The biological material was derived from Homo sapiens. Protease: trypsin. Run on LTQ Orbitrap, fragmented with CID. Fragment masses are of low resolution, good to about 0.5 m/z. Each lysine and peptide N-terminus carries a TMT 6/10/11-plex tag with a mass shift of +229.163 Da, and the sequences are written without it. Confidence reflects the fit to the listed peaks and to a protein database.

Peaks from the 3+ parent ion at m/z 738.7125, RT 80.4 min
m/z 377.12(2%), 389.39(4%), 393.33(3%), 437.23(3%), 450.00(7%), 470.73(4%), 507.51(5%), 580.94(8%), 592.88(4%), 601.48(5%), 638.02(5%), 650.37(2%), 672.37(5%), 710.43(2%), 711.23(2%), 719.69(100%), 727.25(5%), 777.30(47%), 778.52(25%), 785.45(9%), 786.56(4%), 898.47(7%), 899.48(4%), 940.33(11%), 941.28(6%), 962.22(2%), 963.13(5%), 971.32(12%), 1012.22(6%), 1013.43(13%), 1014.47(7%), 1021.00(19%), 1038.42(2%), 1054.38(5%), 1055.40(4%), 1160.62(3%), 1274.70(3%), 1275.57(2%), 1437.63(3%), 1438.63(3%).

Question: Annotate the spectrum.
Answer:
719.69: b10++
777.30: y6
1021.00: b15++
1013.43: b7
971.32: b14++
940.33: y7
785.45: b5
580.94: b8++
898.47: b6
1014.47: b7 13C
941.28: y7 13C
638.02: b9++
672.37: b4
1054.38: y8
601.48: y9++
470.73: y7++
1055.40: y8 13C
786.56: b5 13C
899.48: b6 13C
437.23: y3
1274.70: b9
1437.63: b10
1438.63: b10 13C
1160.62: b8
710.43: b10-H2O++
1275.57: b9 13C

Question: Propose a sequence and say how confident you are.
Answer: EALELLDFNYPDQYVR (99%)

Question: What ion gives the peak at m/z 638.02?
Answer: Peak at m/z 638.02, assigned b9++: the first 9 residues (EALELLDFN), charge 2+.

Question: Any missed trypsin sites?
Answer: Count: 0.

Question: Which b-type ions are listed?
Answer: b4, b5, b6, b7, b8, b9, b10, b14 and b15.

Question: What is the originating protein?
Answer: Phosphatidylinositol 4,5-bisphosphate 3-kinase catalytic subunit beta isoform (PIK3CB, P42338), residues 605 to 620.